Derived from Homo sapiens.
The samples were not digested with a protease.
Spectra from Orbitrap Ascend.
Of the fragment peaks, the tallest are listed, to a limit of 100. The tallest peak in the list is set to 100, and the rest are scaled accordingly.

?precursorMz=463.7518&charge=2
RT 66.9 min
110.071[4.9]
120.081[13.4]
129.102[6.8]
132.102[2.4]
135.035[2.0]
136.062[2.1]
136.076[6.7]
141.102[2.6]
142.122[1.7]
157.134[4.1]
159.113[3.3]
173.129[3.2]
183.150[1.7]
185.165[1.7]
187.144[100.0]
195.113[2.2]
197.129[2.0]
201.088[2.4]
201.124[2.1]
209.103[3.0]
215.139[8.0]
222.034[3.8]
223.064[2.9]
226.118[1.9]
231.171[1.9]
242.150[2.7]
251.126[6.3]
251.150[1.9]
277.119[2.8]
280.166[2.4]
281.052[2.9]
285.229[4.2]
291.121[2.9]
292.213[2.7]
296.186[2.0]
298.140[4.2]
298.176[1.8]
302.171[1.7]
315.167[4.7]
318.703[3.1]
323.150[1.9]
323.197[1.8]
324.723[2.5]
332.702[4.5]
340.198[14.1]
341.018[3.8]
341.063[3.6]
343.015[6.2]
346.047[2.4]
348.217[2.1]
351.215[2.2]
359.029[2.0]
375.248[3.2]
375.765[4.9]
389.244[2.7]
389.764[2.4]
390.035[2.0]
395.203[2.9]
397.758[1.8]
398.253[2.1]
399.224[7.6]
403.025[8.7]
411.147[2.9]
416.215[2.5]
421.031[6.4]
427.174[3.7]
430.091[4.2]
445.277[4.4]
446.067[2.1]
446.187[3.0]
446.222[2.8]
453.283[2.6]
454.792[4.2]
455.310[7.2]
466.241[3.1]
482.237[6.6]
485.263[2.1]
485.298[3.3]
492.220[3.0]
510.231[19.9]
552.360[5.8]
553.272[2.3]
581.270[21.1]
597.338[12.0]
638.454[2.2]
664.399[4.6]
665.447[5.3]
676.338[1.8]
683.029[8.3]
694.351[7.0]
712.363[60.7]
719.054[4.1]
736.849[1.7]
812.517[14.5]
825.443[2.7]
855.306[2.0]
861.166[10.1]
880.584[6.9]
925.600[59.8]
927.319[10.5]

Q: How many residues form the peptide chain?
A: 9 residues long.

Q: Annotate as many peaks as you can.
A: [(132.102, "y1 +L"), (340.198, "y3 +HA"), (453.283, "y4 +L"), (597.338, "y6 +GS"), (712.363, "y7 +D"), (825.443, "y8 +L"), (215.139, "b2 +TL"), (694.351, "y7-H2O"), (197.129, "b2-H2O"), (187.144, "a2"), (302.171, "a3"), (395.203, "internal GSLH"), (110.071, "Imm-H")]

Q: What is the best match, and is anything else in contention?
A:
1) TLDGSLHAL (confident)